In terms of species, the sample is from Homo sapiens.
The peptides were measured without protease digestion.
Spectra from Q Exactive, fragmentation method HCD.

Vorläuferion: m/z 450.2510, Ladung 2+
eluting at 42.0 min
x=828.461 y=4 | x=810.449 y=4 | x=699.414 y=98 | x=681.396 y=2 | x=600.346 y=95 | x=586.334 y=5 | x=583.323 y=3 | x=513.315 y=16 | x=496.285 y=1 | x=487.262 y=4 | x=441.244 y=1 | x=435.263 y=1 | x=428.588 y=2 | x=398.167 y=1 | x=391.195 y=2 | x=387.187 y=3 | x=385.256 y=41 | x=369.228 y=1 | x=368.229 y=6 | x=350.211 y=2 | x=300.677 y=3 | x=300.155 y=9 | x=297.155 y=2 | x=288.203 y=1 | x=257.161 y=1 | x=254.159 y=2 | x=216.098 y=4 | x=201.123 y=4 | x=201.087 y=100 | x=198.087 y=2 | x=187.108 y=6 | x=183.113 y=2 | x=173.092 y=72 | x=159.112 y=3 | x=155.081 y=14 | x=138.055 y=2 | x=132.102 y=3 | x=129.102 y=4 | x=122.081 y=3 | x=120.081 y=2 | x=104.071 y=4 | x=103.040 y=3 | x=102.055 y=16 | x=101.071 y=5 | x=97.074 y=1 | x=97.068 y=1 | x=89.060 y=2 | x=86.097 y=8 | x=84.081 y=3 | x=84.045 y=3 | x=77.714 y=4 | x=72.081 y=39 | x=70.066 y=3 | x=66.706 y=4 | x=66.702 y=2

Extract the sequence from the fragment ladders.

Precursor at m/z 450.2510 and 2+, hence neutral mass 898.487 Da.

y series | from C-terminus | start H2O + H+ (19.018):
y1 132.102: +113.084 = L/I
y2 288.203: +156.101 = R
y3 385.256: +97.053 = P
y4 513.315: +128.059 = Q
y5 600.346: +87.031 = S
y6 699.414: +99.068 = V
y7 828.461: +129.047 = E
Delta mass, final y ion to intact peptide (MH+): 71.03 = A

b series read N-terminus first; origin at a proton (1.007):
b2 201.087: +200.080 = a gap that may be A + E, or C + P (this step gives no order)
b3 300.155: +99.068 = V
b4 387.187: +87.032 = S

Result: AEVSQPRL, 898.487 Da (calculated). Caveat: nothing in these steps tells L from I.

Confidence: firm, 99%
Matched peaks: b2 at 201.087; y6 at 699.414; y5 at 600.346; a2 at 173.092; y3 at 385.256; immonium V at 72.081; immonium E at 102.055; y4 at 513.315; b3 at 300.155; immonium L/I at 86.097; internal-VS at 187.108; y3-NH3 at 368.229; immonium Q at 101.071; y7 at 828.461; internal-SQ at 216.098; y7-H2O at 810.449; internal-VS-CO at 159.112; b4 at 387.187; immonium P at 70.066; y1 at 132.102; immonium E-H2O at 84.045; y5++ at 300.677; y5-NH3 at 583.323; internal-PR at 254.159; y6++ at 350.211; internal-SQ-H2O at 198.087; y4-NH3 at 496.285; y4++ at 257.161; prec-H2O++ at 441.244; y2 at 288.203